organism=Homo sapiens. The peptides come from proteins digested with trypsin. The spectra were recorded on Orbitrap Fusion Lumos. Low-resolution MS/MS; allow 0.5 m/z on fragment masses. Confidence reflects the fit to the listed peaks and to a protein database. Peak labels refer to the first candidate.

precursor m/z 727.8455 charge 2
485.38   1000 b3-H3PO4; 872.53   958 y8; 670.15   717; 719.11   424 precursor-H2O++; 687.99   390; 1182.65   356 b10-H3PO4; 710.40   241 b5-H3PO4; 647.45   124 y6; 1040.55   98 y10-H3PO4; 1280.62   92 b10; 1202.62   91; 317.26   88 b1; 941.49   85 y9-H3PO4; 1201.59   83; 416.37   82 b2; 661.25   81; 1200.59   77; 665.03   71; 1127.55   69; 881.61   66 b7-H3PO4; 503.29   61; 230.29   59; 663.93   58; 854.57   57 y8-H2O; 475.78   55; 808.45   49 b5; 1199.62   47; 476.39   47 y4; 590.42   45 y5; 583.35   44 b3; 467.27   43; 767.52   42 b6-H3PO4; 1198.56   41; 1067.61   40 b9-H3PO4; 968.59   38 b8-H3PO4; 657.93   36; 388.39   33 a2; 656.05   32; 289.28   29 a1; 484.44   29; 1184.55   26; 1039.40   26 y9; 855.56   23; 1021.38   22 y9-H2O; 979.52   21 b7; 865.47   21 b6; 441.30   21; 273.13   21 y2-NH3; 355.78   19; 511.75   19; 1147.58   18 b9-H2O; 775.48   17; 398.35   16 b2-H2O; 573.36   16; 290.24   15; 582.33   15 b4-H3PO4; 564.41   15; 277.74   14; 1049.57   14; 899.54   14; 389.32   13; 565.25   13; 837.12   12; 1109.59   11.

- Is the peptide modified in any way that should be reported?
  Yes, this peptide carries a TMT 6/10/11-plex tag on the N-terminus and phosphorylation on S3.

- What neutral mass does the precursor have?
  1453.676 Da [(m/z − 1.00728) × 2].

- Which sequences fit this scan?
  #1 (tmt)-SVS(ph)PQGNSVDR - 99%

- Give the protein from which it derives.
  Neutrophil cytosol factor 4 (NCF4, Q15080), residues 159 to 169.